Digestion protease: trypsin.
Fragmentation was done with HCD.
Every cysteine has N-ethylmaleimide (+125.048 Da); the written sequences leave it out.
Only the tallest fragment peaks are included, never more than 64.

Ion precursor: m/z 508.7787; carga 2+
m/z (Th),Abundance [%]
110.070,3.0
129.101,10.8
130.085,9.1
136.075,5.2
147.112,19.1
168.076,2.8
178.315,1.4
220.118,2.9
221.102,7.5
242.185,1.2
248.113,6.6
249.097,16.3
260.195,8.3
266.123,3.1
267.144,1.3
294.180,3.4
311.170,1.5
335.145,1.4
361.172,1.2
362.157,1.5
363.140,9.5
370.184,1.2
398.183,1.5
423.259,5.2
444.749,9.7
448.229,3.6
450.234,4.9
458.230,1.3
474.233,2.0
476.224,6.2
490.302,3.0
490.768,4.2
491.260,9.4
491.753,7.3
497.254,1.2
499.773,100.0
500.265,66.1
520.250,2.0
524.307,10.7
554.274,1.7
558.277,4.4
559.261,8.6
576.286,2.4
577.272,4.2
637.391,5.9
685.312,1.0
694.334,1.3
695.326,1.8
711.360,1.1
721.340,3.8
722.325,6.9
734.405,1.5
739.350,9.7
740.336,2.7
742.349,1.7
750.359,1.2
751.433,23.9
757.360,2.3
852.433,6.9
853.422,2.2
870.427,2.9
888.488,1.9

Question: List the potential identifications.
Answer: QHNLTYLK
ID confidence: confident, 99%
Alternative assignments: -

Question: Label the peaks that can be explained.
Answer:
m/z 147.112: y1
m/z 260.195: y2
m/z 423.259: y3
m/z 524.307: y4
m/z 637.391: y5
m/z 751.433: y6
m/z 888.488: y7
m/z 444.749: y7^2
m/z 266.123: b2
m/z 757.360: b6
m/z 129.101: y1-18
m/z 130.085: y1-17
m/z 242.185: y2-18
m/z 734.405: y6-17
m/z 248.113: b2-18
m/z 249.097: b2-17
m/z 362.157: b3-18
m/z 363.140: b3-17
m/z 476.224: b4-17
m/z 576.286: b5-18
m/z 577.272: b5-17
m/z 739.350: b6-18
m/z 740.336: b6-17
m/z 852.433: b7-18
m/z 853.422: b7-17
m/z 499.773: parent-18^2
m/z 500.265: parent-17^2
m/z 110.070: immonium H
m/z 136.075: immonium Y

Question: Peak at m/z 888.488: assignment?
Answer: For m/z 888.488, the assignment is y7: the last 7 residues (HNLTYLK), charge 1+.

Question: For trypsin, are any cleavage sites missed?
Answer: None present.

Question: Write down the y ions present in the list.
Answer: y1, y2, y3, y4, y5, y6 and y7.

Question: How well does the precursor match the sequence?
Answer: The calculated m/z comes out at 508.7798, for an error of -2.2 ppm.